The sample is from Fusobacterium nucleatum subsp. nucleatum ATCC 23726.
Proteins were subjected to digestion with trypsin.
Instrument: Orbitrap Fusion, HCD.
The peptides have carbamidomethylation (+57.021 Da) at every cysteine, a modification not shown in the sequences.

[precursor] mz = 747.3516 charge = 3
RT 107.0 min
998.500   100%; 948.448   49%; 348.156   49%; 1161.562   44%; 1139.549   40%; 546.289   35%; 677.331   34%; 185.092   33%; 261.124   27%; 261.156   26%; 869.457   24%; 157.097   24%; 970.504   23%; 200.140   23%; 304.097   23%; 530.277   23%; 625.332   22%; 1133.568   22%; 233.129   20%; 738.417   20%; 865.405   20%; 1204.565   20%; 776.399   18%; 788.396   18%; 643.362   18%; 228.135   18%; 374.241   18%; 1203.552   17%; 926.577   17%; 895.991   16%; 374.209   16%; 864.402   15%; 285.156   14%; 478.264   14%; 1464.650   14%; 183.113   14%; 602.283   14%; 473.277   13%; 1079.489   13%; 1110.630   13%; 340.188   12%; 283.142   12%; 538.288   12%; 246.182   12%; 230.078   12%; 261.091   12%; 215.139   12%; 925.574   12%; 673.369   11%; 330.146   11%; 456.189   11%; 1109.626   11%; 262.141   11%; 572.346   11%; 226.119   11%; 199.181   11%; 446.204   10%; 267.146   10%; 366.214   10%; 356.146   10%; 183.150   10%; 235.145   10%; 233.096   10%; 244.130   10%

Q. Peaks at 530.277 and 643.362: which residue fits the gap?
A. The distance between the peaks is 113.085, which fits the residue mass of leucine or isoleucine (L/I), 113.084.

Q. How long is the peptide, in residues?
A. The peptide has 19 residues.

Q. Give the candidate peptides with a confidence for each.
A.
  MEIRIPEEYMGDVMGDLNK (99%)

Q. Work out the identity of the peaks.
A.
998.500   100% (b8); 948.448   49% (y9); 348.156   49% (?); 1161.562   44% (b9); 1139.549   40% (?); 546.289   35% (y5); 677.331   34% (y6); 185.092   33% (?); 261.124   27% (?); 261.156   26% (y2); 869.457   24% (b7); 157.097   24% (?); 970.504   23% (a8); 200.140   23% (?); 304.097   23% (internal-MGD); 530.277   23% (b4); 625.332   22% (?); 1133.568   22% (a9); 233.129   20% (?); 738.417   20% (?); 865.405   20% (?); 1204.565   20% (?); 776.399   18% (y7); 788.396   18% (?); 643.362   18% (b5); 228.135   18% (?); 374.241   18% (y3); 1203.552   17% (?); 926.577   17% (?); 895.991   16% (?); 374.209   16% (?); 864.402   15% (?); 285.156   14% (?); 478.264   14% (?); 1464.650   14% (b12); 183.113   14% (?); 602.283   14% (?); 473.277   13% (?); 1079.489   13% (y10); 1110.630   13% (?); 340.188   12% (internal-IPE); 283.142   12% (?); 538.288   12% (?); 246.182   12% (?); 230.078   12% (?); 261.091   12% (b2); 215.139   12% (?); 925.574   12% (?); 673.369   11% (?); 330.146   11% (?); 456.189   11% (?); 1109.626   11% (?); 262.141   11% (?); 572.346   11% (?); 226.119   11% (?); 199.181   11% (?); 446.204   10% (?); 267.146   10% (?); 366.214   10% (?); 356.146   10% (internal-PEE); 183.150   10% (?); 235.145   10% (?); 233.096   10% (a2); 244.130   10% (y2-NH3)